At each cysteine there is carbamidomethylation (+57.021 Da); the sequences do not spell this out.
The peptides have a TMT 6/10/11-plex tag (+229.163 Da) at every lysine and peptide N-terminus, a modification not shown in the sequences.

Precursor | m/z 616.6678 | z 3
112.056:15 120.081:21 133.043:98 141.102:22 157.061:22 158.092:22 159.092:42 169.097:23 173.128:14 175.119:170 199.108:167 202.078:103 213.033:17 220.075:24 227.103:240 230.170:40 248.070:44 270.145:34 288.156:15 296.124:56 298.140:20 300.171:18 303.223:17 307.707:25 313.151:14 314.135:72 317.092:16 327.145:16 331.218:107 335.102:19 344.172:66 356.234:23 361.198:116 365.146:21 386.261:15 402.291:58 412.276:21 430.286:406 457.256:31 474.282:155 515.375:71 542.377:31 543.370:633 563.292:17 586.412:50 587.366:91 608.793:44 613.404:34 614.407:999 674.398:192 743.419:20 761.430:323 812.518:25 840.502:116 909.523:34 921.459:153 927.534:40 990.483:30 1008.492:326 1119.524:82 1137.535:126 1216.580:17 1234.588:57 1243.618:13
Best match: TVIAPESCSSILWR
ID confidence: almost certain, 99%
Modifications: only the fixed ones | Chemical formula: C79[13C]4H135N20[15N]O24S | Precursor error: +0.1 ppm | Explained intensity: 93% | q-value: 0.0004 | Residues whose order the peaks leave open: none
Marked peaks: 133.043 -> imm(C(cam)); 141.102 -> int(AP-CO); 158.092 -> y1-NH3; 159.092 -> imm(W); 169.097 -> int(AP); 175.119 -> y1; 199.108 -> int(PE-CO); 220.075 -> int(SC-CO); 227.103 -> int(PE); 230.170 -> tag ion; 248.070 -> int(SC); 270.145 -> int(SSI-H2O); 288.156 -> int(SSI); 296.124 -> int(PES-H2O); 298.140 -> int(APE); 300.171 -> int(LW); 303.223 -> a1; 314.135 -> int(PES); 317.092 -> int(SCS-H2O); 331.218 -> b1; 335.102 -> int(SCS); 344.172 -> y2-NH3; 361.198 -> y2; 402.291 -> a2; 412.276 -> b2-H2O; 430.286 -> b2; 457.256 -> y3-NH3; 474.282 -> y3; 515.375 -> a3; 543.370 -> b3; 586.412 -> a4; 587.366 -> y4; 608.793 -> y10-H2O^2+; 614.407 -> b4; 674.398 -> y5; 743.419 -> y6-H2O; 761.430 -> y6; 840.502 -> b6; 909.523 -> b7-H2O; 921.459 -> y7; 927.534 -> b7; 990.483 -> y8-H2O; 1008.492 -> y8; 1119.524 -> y9-H2O; 1137.535 -> y9; 1216.580 -> y10-H2O; 1234.588 -> y10; 1243.618 -> b10-H2O

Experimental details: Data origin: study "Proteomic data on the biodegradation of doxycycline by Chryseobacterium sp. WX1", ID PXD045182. The sample derives from Chryseobacterium sp. P567. The sample: strain: WX1; material: cells; time: 24 h; medium: doxycycline degradation medium. The peptides come from proteins digested with trypsin. How were the spectra acquired? On Orbitrap Exploris 480, using HCD.